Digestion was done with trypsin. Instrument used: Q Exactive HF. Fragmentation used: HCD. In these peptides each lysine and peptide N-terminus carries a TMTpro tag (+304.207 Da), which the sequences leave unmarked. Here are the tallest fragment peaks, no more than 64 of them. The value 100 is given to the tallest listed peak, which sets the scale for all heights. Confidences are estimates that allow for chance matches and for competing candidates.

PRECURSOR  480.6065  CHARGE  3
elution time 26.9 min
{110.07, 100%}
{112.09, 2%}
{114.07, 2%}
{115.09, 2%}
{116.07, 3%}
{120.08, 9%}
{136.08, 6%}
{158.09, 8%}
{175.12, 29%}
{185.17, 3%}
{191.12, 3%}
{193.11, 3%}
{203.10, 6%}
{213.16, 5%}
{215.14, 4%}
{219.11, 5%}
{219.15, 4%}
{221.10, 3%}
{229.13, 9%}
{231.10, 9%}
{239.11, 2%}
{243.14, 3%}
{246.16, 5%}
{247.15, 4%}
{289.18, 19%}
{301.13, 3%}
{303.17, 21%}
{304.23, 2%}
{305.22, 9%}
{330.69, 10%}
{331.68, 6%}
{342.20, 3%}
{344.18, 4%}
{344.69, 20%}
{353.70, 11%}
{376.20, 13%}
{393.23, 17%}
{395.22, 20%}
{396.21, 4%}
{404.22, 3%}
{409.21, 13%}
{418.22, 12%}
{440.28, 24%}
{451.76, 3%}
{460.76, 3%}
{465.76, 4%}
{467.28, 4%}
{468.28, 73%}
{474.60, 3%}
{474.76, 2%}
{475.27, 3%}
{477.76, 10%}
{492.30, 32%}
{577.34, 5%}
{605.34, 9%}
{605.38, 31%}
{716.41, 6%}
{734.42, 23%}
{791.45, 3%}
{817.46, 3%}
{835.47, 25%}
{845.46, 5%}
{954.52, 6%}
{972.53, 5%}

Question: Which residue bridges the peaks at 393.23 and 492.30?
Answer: That is a gap of 99.07, so it matches valine (V) (residue mass 99.07).

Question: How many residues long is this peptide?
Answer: 9 residues.

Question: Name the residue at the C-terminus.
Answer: Arginine, written R.

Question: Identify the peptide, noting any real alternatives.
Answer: {"YHTEIVFAR": "99%"}

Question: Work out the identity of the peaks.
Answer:
110.07,imm. H
112.09,imm. R-NH3
120.08,imm. F
136.08,imm. Y
158.09,y1-NH3
175.12,y1
185.17,IV-CO internal
191.12,FA-CO internal
203.10,TE-CO internal
213.16,IV internal
215.14,EI-CO internal
219.11,FA internal
219.15,VF-CO internal
221.10,HT-H2O internal
229.13,y2-NH3
231.10,TE internal
239.11,HT internal
243.14,EI internal
246.16,y2
247.15,VF internal
303.17,b2(2+)
305.22,tag ion
342.20,EIV internal
344.18,TEI internal
344.69,b3-H2O(2+)
353.70,b3(2+)
376.20,y3-NH3
393.23,y3
409.21,b4-H2O(2+)
418.22,b4(2+)
440.28,a1
465.76,b5-H2O(2+)
468.28,b1
474.60,p-H2O(3+)
474.76,b5(2+)
475.27,y4-NH3
477.76,y8-H2O(2+)
492.30,y4
577.34,a2
605.34,b2
605.38,y5
716.41,y6-H2O
734.42,y6
817.46,y7-H2O
835.47,y7
954.52,y8-H2O
972.53,y8

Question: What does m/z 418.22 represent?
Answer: The identity of the m/z 418.22 peak is b4(2+): the first 4 residues (YHTE), charge 2+.

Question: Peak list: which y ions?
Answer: y1, y2, y3, y4, y5, y6, y7 and y8.

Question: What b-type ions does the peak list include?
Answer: b1, b2, b3, b4 and b5.

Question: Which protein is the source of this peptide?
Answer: Sodium/potassium-transporting ATPase subunit alpha-1 (Atp1a1, Q8VDN2), residues 684 to 692.